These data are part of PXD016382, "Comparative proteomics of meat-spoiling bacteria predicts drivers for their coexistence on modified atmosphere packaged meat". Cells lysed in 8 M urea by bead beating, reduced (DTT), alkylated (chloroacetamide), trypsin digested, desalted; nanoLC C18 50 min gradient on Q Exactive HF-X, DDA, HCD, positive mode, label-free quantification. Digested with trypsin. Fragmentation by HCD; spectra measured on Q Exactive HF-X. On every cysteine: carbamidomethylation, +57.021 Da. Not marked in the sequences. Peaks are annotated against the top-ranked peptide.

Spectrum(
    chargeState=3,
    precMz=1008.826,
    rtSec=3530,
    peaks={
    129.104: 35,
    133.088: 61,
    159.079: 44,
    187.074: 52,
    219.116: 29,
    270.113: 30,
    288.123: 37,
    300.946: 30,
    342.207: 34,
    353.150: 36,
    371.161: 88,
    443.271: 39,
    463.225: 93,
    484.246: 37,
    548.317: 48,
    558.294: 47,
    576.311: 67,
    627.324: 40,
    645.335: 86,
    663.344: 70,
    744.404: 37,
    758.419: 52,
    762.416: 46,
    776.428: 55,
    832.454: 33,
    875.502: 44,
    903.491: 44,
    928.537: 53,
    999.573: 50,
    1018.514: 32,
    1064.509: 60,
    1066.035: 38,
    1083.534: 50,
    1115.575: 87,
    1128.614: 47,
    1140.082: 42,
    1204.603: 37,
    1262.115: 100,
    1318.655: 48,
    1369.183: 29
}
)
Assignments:
832.454  y7
903.491  y8
1018.514  y9
1115.575  y10
558.294  y10²⁺
1083.534  y18²⁺
1140.082  y19²⁺
1204.603  y20²⁺
1262.115  y21²⁺
1318.655  y22²⁺
1369.183  y23²⁺
187.074  b2
288.123  b3
129.104  y1-H2O
270.113  b3-H2O
371.161  b4-H2O
484.246  b5-H2O
159.079  a2
Peptide candidates:
* DATTLDELMEQLEEKYPDAPKEETTK 90%
Modifications: none | Chemical formula: C129H206N30O51S | Calculated monoisotopic mass: 3023.4169 Da | Matched intensity: 44% | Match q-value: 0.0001